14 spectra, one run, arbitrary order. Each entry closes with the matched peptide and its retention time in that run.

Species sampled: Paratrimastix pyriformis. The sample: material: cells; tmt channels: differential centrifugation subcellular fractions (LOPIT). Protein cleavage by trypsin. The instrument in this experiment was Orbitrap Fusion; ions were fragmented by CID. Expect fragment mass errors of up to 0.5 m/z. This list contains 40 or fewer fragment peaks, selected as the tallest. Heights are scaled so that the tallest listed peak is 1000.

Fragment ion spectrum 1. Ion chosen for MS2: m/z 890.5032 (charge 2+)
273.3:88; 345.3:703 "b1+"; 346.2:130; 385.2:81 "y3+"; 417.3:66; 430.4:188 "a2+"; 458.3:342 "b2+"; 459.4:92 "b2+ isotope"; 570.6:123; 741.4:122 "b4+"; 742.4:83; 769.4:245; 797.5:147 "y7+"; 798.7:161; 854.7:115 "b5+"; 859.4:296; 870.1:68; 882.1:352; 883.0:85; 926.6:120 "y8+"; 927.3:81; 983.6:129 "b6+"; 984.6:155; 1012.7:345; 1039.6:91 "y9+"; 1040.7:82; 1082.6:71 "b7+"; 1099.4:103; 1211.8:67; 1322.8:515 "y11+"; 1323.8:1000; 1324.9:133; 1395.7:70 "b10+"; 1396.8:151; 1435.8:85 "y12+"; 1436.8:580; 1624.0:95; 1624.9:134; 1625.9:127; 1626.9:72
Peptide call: (tmt)-DLPWLEVQGQPLR
Chance of being right: 99%
Other possibilities: n/a
Recorded at 131.1 min

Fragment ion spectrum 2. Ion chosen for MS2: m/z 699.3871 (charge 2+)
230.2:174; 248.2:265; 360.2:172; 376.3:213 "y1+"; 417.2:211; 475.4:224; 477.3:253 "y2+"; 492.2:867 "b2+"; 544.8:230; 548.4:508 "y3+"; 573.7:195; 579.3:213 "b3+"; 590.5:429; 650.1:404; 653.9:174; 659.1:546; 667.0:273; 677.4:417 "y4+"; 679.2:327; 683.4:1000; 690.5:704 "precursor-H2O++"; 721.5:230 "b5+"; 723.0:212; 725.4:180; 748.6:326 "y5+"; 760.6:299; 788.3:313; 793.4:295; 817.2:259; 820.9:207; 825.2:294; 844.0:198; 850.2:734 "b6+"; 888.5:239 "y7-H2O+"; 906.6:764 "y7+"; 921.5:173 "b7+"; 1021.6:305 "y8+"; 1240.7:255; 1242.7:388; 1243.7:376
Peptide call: (tmt)-FDSAAEATK(tmt)
Chance of being right: 99%
Other possibilities: n/a
Recorded at 73.0 min

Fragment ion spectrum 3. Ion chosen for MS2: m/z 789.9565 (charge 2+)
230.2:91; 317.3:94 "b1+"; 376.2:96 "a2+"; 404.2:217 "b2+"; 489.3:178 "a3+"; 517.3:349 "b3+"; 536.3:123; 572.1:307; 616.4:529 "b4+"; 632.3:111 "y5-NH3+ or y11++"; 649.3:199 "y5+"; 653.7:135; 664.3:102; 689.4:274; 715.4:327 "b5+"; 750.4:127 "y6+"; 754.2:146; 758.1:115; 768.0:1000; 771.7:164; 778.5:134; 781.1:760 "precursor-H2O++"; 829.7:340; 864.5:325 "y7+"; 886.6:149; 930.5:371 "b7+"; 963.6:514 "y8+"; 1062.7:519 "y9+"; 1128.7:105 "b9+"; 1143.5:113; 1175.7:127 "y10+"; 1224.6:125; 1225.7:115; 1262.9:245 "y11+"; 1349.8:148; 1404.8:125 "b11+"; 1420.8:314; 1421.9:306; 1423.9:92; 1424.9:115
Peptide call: (tmt)-SSLVVNTPTYLR
Chance of being right: 99%
Other possibilities: n/a
Recorded at 97.9 min

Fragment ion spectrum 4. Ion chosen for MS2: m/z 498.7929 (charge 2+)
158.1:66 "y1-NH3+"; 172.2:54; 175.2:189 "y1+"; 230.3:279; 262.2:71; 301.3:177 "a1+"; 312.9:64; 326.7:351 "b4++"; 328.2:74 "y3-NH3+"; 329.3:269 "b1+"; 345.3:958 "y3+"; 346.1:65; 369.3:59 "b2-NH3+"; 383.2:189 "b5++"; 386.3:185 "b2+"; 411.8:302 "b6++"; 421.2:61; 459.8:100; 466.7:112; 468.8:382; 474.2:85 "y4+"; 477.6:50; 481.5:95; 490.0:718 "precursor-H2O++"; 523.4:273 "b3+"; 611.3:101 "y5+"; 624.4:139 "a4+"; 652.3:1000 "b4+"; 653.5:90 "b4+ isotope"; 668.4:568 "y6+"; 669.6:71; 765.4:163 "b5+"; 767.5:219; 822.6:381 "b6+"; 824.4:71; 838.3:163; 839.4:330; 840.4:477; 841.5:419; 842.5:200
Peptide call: (tmt)-VGHELGR
Chance of being right: 99%
Other possibilities: n/a
Recorded at 37.4 min

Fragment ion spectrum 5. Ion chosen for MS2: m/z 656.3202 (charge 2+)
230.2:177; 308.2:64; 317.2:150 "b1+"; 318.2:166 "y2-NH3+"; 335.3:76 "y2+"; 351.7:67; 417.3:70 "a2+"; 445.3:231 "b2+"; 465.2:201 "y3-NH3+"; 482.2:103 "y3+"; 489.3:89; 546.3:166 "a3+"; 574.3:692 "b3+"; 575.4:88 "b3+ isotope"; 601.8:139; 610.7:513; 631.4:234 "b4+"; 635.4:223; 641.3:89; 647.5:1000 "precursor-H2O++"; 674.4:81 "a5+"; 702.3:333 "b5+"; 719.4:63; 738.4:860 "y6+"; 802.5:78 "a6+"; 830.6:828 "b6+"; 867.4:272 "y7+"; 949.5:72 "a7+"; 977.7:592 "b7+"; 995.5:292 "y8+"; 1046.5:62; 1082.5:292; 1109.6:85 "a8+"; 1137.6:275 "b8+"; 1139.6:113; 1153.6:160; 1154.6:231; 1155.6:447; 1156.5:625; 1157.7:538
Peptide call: (tmt)-SQEGAQFC(cam)R
Chance of being right: 99%
Other possibilities: n/a
Recorded at 44.5 min

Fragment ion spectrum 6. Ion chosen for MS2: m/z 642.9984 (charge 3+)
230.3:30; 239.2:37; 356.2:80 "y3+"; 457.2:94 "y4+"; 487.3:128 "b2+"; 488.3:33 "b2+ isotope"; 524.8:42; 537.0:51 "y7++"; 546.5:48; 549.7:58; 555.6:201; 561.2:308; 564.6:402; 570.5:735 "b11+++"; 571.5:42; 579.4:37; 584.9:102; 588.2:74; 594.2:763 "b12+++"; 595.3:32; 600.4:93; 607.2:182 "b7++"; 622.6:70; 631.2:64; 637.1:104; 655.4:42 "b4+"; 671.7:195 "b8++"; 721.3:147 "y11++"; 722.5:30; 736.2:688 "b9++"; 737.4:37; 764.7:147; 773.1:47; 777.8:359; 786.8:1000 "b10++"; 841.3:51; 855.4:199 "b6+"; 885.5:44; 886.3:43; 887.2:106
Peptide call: (tmt)-QEPAAEK(tmt)EETHAE
Chance of being right: 99%
Other possibilities: n/a
Recorded at 43.7 min

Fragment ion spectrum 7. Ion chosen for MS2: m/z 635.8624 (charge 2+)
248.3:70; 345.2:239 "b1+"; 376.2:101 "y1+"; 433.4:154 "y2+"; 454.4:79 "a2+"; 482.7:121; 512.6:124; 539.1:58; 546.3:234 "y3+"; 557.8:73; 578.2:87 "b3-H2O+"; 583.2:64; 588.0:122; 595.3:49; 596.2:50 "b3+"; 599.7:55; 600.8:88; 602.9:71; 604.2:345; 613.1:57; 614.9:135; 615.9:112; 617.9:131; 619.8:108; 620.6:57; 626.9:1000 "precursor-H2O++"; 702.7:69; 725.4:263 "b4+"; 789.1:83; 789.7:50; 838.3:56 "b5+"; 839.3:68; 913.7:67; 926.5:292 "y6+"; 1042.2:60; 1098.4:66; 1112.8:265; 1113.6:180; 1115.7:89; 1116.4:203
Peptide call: (tmt)-DHNEIGK(tmt)
Chance of being right: 99%
Other possibilities: n/a
Recorded at 41.3 min

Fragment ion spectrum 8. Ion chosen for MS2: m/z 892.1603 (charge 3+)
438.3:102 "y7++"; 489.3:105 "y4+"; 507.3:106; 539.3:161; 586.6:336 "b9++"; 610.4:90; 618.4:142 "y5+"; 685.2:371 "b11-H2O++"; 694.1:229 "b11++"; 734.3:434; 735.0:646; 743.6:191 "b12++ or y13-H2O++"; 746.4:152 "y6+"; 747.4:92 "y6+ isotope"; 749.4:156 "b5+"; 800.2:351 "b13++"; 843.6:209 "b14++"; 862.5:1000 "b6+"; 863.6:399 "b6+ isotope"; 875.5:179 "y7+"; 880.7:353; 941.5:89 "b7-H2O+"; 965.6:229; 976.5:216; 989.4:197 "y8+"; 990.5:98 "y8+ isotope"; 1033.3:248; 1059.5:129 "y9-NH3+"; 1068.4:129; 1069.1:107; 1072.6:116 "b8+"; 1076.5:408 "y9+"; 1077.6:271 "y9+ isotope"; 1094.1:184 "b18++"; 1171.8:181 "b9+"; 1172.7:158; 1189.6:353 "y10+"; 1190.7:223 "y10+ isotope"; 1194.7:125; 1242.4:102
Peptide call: (tmt)-TLAYAIPLVQSVLSNEQENSLR
Chance of being right: 99%
Other possibilities: n/a
Recorded at 163.8 min

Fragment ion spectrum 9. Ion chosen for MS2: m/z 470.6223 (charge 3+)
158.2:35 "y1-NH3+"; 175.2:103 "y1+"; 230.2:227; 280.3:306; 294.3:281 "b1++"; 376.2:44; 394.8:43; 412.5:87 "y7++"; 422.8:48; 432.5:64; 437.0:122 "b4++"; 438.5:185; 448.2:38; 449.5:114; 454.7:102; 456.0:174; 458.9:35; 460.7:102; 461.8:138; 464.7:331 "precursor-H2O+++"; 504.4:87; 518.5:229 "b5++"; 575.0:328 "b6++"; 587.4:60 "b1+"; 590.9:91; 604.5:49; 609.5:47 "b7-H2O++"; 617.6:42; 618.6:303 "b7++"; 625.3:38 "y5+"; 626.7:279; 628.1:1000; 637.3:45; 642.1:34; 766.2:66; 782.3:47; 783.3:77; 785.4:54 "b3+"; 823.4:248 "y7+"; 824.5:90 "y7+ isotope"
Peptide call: (tmt)-K(tmt)PTSYLSR
Chance of being right: 99%
Other possibilities: n/a
Recorded at 58.2 min

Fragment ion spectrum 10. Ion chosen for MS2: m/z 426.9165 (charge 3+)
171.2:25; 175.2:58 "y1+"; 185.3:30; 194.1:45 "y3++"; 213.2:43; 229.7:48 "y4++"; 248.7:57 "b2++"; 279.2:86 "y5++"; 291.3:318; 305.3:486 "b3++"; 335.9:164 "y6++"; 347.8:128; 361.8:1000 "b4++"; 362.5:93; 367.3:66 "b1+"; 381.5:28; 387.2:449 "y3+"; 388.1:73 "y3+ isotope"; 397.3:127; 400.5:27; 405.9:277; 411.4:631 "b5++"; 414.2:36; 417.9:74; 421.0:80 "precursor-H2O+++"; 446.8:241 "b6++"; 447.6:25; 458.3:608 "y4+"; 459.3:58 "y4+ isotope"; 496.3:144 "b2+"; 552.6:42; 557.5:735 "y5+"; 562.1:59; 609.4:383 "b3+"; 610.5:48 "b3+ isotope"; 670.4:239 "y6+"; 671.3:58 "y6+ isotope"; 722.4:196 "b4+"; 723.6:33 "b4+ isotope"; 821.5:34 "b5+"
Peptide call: (tmt)-HEILVAPDR
Chance of being right: 99%
Other possibilities: n/a
Recorded at 57.1 min

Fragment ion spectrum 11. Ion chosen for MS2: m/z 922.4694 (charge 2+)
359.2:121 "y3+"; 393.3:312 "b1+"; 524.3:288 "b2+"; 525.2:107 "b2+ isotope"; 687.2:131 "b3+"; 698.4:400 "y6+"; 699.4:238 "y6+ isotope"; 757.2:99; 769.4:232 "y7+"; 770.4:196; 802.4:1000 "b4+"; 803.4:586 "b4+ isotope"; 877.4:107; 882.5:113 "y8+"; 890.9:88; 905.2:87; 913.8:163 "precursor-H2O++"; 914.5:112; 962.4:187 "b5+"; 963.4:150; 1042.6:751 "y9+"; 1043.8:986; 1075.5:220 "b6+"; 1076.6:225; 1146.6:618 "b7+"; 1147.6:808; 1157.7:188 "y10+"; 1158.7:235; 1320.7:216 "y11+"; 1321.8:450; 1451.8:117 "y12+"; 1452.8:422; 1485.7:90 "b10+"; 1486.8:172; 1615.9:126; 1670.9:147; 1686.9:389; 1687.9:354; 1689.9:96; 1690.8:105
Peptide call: (tmt)-YMYDC(cam)LAPLELAR
Chance of being right: 99%
Other possibilities: n/a
Recorded at 133.3 min

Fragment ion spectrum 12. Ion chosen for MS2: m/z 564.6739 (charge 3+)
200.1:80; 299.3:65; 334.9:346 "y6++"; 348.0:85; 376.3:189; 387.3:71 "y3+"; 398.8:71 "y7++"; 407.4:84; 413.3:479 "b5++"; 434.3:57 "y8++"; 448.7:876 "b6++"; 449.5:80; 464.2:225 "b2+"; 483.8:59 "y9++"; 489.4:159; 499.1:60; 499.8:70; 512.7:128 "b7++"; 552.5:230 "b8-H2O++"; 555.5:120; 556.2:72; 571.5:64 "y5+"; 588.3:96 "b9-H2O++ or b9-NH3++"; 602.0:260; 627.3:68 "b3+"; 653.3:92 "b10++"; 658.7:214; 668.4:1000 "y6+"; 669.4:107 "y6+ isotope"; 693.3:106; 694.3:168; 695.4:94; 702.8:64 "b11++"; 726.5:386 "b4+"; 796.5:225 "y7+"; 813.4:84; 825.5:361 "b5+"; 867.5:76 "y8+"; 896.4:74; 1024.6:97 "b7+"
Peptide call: (tmt)-YAYVVAQPALVLR
Chance of being right: 99%
Other possibilities: n/a
Recorded at 122.2 min

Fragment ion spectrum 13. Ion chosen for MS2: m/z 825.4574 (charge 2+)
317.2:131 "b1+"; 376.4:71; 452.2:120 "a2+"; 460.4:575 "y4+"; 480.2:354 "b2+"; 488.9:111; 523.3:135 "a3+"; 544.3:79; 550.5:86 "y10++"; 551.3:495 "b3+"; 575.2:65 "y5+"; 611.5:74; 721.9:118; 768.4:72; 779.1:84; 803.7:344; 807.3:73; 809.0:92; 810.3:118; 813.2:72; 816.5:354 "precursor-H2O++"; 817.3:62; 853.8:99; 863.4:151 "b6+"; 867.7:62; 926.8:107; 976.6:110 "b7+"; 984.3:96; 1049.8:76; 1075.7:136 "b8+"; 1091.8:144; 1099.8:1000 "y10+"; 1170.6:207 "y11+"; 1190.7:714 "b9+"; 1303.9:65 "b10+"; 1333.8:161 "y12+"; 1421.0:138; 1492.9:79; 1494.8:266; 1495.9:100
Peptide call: (tmt)-SYAPSQLVDLTAR
Chance of being right: 99%
Other possibilities: n/a
Recorded at 107.2 min

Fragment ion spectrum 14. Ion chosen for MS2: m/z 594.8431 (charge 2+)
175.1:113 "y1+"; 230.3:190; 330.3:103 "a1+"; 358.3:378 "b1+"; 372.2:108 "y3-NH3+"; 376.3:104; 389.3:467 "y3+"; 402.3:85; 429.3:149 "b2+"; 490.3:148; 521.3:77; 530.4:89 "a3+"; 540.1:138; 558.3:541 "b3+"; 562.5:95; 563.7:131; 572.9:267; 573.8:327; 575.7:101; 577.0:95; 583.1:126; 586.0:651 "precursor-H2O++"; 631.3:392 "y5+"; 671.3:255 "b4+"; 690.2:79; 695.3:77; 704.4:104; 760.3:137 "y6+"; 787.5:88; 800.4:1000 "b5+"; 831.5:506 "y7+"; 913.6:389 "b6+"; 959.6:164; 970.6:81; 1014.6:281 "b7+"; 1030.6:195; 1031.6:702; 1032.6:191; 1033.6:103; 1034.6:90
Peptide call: (tmt)-QAEIELTR
Chance of being right: 99%
Other possibilities: n/a
Recorded at 67.3 min